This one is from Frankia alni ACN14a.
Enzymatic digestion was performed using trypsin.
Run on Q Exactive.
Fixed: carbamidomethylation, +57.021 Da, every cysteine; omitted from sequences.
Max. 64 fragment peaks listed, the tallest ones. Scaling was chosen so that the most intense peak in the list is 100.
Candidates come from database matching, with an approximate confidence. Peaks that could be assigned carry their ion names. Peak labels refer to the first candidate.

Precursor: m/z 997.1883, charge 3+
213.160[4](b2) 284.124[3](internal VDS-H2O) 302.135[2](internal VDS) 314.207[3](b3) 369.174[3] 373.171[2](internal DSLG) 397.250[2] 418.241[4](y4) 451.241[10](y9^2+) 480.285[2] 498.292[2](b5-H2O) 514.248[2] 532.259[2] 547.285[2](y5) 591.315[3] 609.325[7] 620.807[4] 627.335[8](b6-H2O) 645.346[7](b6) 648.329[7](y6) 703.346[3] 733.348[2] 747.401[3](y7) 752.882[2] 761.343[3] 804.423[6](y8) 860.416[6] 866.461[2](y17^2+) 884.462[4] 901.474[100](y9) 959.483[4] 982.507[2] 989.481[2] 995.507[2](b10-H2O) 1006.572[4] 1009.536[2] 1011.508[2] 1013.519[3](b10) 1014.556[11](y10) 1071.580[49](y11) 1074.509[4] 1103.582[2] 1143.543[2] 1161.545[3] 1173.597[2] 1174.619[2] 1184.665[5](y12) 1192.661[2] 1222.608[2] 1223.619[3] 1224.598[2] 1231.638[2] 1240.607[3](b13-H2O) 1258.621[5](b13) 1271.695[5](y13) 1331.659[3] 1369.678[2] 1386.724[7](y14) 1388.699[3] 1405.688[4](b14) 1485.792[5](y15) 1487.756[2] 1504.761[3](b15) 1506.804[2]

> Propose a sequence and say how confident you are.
{"VLTTTEPAAESTGFVVDSLGLPGVTEATAR": 0.99}